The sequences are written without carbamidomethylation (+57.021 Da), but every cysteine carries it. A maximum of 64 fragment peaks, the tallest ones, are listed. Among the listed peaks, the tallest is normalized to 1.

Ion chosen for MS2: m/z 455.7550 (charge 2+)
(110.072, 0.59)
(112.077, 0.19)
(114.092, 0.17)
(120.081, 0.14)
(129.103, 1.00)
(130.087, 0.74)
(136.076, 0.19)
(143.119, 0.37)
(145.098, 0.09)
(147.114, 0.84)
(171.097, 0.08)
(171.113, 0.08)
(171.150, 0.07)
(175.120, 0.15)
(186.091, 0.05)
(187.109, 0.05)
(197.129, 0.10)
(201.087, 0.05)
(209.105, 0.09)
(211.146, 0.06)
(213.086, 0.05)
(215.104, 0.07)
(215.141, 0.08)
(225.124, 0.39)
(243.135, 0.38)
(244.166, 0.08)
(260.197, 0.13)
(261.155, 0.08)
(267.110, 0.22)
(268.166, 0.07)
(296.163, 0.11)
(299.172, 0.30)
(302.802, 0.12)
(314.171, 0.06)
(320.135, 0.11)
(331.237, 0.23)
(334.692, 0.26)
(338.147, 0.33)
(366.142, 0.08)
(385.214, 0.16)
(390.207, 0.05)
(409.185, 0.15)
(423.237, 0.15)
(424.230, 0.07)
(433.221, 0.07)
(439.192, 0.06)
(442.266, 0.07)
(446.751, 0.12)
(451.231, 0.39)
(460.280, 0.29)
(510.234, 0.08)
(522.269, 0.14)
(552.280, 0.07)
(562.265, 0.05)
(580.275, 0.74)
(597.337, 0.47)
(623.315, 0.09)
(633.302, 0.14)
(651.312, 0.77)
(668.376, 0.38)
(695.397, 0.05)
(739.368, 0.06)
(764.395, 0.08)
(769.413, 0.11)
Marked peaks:
  147.114 y1
  260.197 y2
  331.237 y3
  460.280 y4
  597.337 y5
  299.172 y5^2
  201.087 b2
  314.171 b3
  451.231 b4
  580.275 b5
  651.312 b6
  764.395 b7
  129.103 y1-18
  130.087 y1-17
  442.266 y4-18
  296.163 b3-18
  433.221 b4-18
  562.265 b5-18
  633.302 b6-18
  423.237 a4
  552.280 a5
  623.315 a6
  446.751 precursor-18^2
  267.110 HE internal
  320.135 HEA-18 internal
  338.147 HEA internal
  110.072 imm(H)
Best match: EALHEALK
Certainty: 60%
Next best: EALHELAK [15%]; something unlisted [25%]
Measured neutral mass: 909.495 Da

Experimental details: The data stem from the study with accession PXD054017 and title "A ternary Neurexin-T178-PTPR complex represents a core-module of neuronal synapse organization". Organisms in this study: Mus musculus and Rattus norvegicus. Proteins were proteolysed with trypsin. Fragmentation mode: HCD.